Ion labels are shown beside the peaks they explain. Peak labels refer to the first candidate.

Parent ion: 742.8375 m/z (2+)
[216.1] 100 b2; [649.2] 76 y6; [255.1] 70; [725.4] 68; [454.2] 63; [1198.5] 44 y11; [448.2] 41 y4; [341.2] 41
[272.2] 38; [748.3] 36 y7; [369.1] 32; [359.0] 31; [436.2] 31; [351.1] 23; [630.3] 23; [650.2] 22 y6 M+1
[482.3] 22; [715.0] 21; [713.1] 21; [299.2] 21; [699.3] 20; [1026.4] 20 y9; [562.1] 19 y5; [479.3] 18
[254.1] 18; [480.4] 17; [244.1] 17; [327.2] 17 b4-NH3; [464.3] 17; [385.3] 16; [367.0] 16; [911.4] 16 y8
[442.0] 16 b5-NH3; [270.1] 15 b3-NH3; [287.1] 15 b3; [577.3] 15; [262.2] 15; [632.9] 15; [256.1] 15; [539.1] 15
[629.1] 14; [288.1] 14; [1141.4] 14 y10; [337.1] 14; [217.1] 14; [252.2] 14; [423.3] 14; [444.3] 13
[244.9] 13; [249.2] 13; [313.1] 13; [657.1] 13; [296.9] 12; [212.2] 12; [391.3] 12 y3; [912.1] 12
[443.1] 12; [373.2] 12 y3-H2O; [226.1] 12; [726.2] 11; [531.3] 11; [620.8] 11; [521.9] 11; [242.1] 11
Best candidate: TNAGDDYVSNGPFK
Estimated probability: 0.99
Modified residues: none; Formula: C64H93N17O24; Calculated monoisotopic mass: 1483.6579 Da; Bond coverage: 10 of 13; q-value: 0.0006; Taxon: Bacillus subtilis; Precursor neutral mass: 1483.660 Da; Termini: one end was not made by the enzyme

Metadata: Species sampled: Bacillus subtilis subsp. subtilis NCIB 3610 = ATCC 6051 = DSM 10. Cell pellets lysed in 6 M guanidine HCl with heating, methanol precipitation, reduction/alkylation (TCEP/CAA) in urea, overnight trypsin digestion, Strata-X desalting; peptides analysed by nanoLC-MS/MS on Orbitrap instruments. The sample: strain: NCIB 3610; material: pellicle biofilm cells; time: 28 h. The protease here was trypsin. For these spectra the fragmentation method was HCD. Low-resolution MS/MS; allow 0.5 m/z on fragment masses.